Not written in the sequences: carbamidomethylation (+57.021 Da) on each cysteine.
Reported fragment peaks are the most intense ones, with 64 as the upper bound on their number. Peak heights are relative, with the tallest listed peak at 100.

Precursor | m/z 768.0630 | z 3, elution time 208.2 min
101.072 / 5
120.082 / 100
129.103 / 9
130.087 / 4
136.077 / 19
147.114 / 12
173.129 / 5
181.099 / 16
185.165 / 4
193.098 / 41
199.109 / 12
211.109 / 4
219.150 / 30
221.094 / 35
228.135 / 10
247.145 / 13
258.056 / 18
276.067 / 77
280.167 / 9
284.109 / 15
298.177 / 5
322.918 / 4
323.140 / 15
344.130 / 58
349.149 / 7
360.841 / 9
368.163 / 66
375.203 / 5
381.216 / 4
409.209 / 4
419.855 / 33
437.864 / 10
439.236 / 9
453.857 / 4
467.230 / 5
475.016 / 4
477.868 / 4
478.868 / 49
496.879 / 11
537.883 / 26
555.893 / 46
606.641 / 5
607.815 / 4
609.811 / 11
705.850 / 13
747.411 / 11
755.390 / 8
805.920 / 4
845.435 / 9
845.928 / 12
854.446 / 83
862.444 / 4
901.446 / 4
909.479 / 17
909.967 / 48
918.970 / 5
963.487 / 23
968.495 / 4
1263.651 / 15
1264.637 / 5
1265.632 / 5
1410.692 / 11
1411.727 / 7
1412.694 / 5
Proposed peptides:
- GYFVQPTVFSNVTDEMRIAK: 99%
Intensity explained: 59%; Source protein: Aldehyde dehydrogenase 1A1 (ALDH1A1, P00352); Residues: 379-398; Precursor neutral mass: 2301.167 Da; Stretches of unproven order: G1-Y2, S10-V12, E15-A19
Fragment matches: immonium Q = 101.072, immonium F = 120.082, y1-H2O = 129.103, y1-NH3 = 130.087, immonium Y = 136.077, y1 = 147.114, int. PT-H2O = 181.099, a2 = 193.098, int. PT = 199.109, int. FV-CO = 219.150, b2 = 221.094, int. VQ = 228.135, int. FV = 247.145, int. PTV-H2O = 280.167, int. PTV = 298.177, int. FSN = 349.149, b3 = 368.163, int. FVQ = 375.203, a4 = 439.236, b4 = 467.230, y12(2+) = 705.850, y6 = 747.411, y13(2+) = 755.390, y14(2+) = 805.920, y7-NH3 = 845.435, y15-NH3(2+) = 845.928, y15(2+) = 854.446, y7 = 862.444, y16-H2O(2+) = 909.479, y16-NH3(2+) = 909.967, y8 = 963.487, y11 = 1263.651, y12 = 1410.692

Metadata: The sample was taken from Homo sapiens. Sample details: material: colorectal tissue, microdissected cells (FFPE); clinical group: adenoma. Proteolysis: trypsin. Fragmented by HCD.